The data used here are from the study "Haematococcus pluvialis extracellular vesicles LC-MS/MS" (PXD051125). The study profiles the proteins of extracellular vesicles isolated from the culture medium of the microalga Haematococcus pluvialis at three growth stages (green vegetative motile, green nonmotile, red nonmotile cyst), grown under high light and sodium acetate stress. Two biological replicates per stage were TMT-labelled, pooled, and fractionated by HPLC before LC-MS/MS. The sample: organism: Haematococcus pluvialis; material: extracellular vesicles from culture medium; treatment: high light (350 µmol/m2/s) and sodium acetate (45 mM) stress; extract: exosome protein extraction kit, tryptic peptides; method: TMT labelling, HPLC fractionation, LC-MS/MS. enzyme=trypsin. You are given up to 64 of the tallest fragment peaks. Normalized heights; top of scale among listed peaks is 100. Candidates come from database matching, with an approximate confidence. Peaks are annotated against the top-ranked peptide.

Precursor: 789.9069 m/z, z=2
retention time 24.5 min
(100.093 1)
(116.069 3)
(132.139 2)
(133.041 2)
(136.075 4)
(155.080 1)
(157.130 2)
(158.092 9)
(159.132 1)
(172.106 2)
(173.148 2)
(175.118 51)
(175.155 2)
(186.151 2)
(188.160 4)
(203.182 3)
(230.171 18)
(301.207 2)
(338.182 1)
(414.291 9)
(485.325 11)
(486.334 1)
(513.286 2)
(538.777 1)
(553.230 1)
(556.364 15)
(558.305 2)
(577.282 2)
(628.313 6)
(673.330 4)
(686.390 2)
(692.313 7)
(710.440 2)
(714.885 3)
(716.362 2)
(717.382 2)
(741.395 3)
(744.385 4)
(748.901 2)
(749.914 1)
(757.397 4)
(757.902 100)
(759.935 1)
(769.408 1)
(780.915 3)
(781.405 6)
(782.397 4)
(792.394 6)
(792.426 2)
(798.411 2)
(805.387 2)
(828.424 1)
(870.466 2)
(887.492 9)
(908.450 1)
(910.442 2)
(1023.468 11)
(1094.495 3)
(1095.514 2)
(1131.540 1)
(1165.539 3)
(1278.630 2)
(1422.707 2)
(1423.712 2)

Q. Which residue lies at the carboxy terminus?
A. Arginine (R)

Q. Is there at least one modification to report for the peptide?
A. Reportable modification: yes; a TMT 6/10/11-plex tag on the N-terminus and carbamidomethylation on C7.

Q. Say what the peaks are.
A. 175.12 -> y1 | 338.18 -> y2 | 1023.47 -> y9 | 1094.50 -> y10 | 1165.54 -> y11 | 1278.63 -> y12 | 301.21 -> b1 | 414.29 -> b2 | 485.33 -> b3 | 556.36 -> b4 | 710.44 -> b6 | 870.47 -> b7 | 158.09 -> y1-NH3 | 780.92 -> precursor-H2O^2+ | 781.41 -> precursor-NH3^2+ | 136.08 -> imm(Y) | 230.17 -> whole tag

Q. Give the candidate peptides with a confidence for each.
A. (tmt)-ALAAPGC(cam)SGVQYR - probable

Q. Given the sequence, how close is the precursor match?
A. By calculation the m/z is 789.9166, which means an error of -12.3 ppm.

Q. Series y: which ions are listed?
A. y1, y2, y9, y10, y11 and y12.